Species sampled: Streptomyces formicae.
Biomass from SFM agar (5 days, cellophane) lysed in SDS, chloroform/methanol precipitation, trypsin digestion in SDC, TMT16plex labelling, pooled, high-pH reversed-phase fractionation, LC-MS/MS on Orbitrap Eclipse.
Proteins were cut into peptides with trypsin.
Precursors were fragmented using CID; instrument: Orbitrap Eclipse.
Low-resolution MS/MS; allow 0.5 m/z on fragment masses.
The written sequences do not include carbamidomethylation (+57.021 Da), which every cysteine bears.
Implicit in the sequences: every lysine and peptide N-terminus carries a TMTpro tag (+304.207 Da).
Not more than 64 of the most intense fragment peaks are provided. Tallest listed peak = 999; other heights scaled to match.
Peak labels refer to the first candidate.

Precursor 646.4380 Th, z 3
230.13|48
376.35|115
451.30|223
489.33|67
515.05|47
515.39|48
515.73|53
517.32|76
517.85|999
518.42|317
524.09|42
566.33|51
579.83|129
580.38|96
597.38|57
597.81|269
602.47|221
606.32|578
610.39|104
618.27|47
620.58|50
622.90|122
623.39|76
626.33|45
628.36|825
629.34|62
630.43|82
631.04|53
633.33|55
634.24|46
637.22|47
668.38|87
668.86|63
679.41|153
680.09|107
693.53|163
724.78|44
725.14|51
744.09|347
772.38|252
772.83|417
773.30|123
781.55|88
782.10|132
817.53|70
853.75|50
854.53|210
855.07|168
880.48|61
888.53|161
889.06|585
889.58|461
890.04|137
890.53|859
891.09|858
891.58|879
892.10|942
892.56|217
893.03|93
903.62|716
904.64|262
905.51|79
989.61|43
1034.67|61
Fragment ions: b1 376.35 | y1 451.30 | b2 489.33 | b4(2+) 517.85 | b5(2+) 566.33 | y2 580.38 | b3 602.47 | b6(2+) 622.90 | y6(2+) 668.38 | b7(2+) 679.41 | y3 693.53 | y7(2+) 725.14 | b8(2+) 744.09 | y8(2+) 781.55 | y5 903.62 | y5 isotope 904.64 | b4 1034.67
Top candidate: ALLKPLLEK (prob. 0.99)
Modifications: only the fixed ones
Formula: C73[13C]21H164N14[15N]6O21
Error: +0.8 ppm
From protein: Putative hydrolase (KY5_4448, A0A291QD76)
Observed mass: 1936.292 Da